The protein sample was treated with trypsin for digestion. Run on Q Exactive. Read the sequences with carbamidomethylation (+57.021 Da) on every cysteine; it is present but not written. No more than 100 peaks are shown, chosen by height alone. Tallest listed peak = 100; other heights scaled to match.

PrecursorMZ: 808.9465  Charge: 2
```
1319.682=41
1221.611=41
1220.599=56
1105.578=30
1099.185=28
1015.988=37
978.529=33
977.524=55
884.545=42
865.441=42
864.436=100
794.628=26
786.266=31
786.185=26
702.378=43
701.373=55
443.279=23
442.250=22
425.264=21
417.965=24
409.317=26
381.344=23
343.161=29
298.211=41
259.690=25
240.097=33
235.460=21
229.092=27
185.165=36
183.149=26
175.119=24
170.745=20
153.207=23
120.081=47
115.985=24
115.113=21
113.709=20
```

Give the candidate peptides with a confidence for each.
LAIVDQLYGMQPLR
Confidence in the match: 99%

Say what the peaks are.
864.436 [y(7)], 1220.599 [y(10)], 977.524 [y(8)], 701.373 [y(6)], 702.378 [y(6) isotope], 865.441 [y(7) isotope], 1221.611 [y(10) isotope], 298.211 [b(3)], 1319.682 [y(11)], 978.529 [y(8) isotope], 1105.578 [y(9)], 343.161 [internal VDQ], 175.119 [y(1)]

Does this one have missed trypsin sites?
There are none.

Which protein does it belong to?
Asparagine synthetase [glutamine-hydrolyzing] (ASNS, A0A671WEI7), residues 50 to 63.

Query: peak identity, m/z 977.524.
m/z 977.524: y(8), the last 8 residues (LYGMQPLR), charge 1+.